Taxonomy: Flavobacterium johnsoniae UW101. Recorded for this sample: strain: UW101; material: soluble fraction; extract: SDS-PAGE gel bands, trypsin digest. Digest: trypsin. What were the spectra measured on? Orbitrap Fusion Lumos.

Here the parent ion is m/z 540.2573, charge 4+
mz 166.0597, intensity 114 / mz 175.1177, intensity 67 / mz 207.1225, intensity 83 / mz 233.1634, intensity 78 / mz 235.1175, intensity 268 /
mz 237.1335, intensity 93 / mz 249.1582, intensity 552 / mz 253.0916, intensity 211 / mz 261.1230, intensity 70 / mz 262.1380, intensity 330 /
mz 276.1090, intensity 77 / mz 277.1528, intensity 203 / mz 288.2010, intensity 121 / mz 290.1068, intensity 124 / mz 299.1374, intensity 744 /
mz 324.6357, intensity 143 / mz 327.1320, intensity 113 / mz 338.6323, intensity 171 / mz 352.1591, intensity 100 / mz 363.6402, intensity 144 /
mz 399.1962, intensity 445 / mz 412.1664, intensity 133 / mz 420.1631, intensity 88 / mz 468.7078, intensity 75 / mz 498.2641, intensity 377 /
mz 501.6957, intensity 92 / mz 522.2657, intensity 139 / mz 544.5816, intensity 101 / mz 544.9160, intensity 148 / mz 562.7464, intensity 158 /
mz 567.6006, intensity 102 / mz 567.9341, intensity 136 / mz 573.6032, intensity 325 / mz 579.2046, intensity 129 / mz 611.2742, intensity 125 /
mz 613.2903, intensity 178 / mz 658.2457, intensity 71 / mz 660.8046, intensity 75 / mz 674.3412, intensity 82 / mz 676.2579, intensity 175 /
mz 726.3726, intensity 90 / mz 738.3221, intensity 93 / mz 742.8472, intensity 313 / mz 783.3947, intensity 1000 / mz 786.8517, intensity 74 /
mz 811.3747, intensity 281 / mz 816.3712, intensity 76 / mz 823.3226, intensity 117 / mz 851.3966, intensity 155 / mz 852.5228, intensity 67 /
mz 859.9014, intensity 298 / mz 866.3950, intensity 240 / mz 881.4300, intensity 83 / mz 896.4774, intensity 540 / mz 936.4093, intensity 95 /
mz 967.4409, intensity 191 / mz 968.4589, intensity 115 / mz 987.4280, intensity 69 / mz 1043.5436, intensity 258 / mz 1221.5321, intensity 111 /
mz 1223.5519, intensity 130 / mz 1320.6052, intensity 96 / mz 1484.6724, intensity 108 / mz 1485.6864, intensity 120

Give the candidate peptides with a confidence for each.
1) IYYPHGC[+57.0215]SHFLGLDVHDK (confidence 0.99)

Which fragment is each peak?
262.1380: y2 +DK
399.1962: y3 +H
498.2641: y4 +V
613.2903: y5 +D
726.3726: y6 +L
783.3947: y7 +G
896.4774: y8 +L
1043.5436: y9 +F
1484.6724: y13
742.8472: y13^2
811.3747: y14^2 +H
859.9014: y15^2 +P
573.6032: y15^3
277.1528: b2 +IY
249.1582: a2
207.1225: int(PH-CO)
235.1175: int(PH)
237.1335: int(VH)
253.0916: int(HD)
261.1230: int(YP)
299.1374: int(YY-CO)
327.1320: int(YY)
352.1591: int(DVH)
676.2579: int(PHGC[+57.0215]SH)
1485.6864: y13 isotope

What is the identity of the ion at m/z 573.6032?
m/z 573.6032 is assigned as y15^3, that is, the last 15 residues (PHGCSHFLGLDVHDK), charge 3+.

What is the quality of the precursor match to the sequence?
Error -4.7 ppm vs. calculated m/z 540.2598.